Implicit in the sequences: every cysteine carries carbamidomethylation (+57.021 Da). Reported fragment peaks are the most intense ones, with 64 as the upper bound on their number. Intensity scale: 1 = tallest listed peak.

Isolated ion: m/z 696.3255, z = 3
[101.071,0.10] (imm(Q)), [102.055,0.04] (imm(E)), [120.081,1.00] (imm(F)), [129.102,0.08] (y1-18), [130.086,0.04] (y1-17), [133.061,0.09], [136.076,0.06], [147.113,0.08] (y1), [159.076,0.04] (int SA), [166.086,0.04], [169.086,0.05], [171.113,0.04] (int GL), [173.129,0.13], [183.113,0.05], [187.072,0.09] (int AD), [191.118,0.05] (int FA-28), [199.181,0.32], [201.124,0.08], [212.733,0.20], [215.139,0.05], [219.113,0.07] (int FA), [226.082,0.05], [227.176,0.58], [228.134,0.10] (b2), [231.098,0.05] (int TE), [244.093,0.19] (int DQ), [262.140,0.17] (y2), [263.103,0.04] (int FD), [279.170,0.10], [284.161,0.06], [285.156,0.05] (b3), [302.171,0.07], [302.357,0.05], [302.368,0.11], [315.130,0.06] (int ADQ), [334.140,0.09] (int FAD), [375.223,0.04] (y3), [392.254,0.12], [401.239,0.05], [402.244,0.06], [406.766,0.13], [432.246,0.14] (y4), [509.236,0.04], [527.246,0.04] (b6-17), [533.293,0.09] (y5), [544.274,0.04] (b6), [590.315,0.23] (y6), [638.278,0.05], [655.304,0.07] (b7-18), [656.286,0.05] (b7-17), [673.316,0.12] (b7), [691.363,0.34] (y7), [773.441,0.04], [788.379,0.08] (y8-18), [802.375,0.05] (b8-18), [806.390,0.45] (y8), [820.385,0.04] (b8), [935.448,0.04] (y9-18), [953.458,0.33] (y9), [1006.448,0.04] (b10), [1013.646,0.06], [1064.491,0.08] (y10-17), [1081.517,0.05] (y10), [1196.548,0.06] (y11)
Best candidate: LNGSATEFADQFDTGTGLDK, 99%
Modifications: none
Molecular formula: C89H135N23O35
Error: +2.7 ppm
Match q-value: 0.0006
Observed mass: 2085.955 Da
Stretches of unproven order: L1-N2, S4-T6

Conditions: Source organism: Legionella pneumophila. The proteins were cleaved with trypsin. The spectra come from Q Exactive, and fragmentation was by HCD.